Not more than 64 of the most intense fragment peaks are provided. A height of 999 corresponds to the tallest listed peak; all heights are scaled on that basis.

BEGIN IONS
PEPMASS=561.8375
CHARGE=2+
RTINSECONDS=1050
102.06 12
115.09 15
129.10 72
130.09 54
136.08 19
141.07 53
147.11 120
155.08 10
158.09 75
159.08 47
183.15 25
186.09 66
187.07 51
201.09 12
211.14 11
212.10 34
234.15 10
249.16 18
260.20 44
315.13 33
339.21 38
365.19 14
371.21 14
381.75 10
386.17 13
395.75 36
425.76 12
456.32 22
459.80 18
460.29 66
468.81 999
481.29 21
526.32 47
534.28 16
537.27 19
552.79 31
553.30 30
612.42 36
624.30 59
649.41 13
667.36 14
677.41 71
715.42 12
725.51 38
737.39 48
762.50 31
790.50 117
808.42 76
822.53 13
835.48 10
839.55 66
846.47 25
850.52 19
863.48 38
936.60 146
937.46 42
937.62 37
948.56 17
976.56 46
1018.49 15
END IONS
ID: ADPNLRPVLK [99%]
Elemental formula: C50H87N15O14
Intensity explained: 65%
Bonds covered: 8 of 9
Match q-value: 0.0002
Neutral mass: 1121.660 Da
Assigned peaks:
  129.10 y_1-H2O
  130.09 y_1-NH3
  147.11 y_1
  159.08 a_2
  187.07 b_2
  212.10 internal PN
  260.20 y_2
  456.32 y_4
  460.29 y_8-NH3^2
  468.81 y_8^2
  481.29 internal PNLR
  526.32 y_9^2
  612.42 y_5
  667.36 b_6
  677.41 internal PNLRPV
  725.51 y_6
  822.53 y_7-NH3
  835.48 a_8
  839.55 y_7
  863.48 b_8
  936.60 y_8
  948.56 a_9
  976.56 b_9

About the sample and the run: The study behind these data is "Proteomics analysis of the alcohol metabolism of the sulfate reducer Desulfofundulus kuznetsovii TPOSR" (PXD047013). Sample from Desulfofundulus sp. TPOSR. Sample details: strain: TPOSR (DSM 110707); genome: GCF_011393055.1; material: cells; treatment: lactate (20 mM) as electron donor; time: mid-exponential phase. Cleaved with trypsin. Measured on Orbitrap Exploris 480 (HCD).